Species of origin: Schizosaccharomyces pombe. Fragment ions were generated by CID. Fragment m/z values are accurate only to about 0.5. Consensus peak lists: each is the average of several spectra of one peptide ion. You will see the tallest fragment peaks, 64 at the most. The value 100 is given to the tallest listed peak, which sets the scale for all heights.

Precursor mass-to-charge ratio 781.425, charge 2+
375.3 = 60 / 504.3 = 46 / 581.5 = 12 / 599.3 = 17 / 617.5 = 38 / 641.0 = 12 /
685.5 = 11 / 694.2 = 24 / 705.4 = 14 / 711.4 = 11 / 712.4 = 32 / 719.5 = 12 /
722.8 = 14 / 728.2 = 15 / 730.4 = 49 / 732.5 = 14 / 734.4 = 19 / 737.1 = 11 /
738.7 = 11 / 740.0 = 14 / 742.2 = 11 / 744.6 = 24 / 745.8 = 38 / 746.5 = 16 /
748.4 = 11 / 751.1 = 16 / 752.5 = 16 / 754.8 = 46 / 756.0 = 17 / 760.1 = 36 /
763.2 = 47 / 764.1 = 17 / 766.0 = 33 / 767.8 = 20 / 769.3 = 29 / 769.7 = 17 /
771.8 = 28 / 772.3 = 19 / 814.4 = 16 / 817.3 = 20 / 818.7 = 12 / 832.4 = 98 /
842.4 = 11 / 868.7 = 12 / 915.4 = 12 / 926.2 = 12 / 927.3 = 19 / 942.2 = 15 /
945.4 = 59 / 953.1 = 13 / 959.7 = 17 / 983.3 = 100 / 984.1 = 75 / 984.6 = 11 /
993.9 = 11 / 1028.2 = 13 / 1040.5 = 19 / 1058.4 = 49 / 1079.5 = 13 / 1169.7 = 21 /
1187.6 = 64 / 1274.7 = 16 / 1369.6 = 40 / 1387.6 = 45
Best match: SSIESLISQLESIR (99%)
Mods: none; Source protein: Tuberous sclerosis 1 protein homolog (tsc1, Q09778); Position in protein: 657-670
Fragment matches:
375.3 y3+
504.3 y4+ or b5+
599.3 b6-H2O+ or y5-H2O+
617.5 y5+ or b6+
712.4 b7-H2O+
730.4 b7+
772.3 precursor-H2O++
814.4 y7-H2O+
817.3 b8+
832.4 y7+
945.4 y8+ or b9+
1040.5 b10-H2O+ or y9-H2O+
1058.4 y9+ or b10+
1169.7 b11-H2O+
1187.6 b11+
1274.7 y11+ or b12+
1369.6 b13-H2O+
1387.6 y12+ or b13+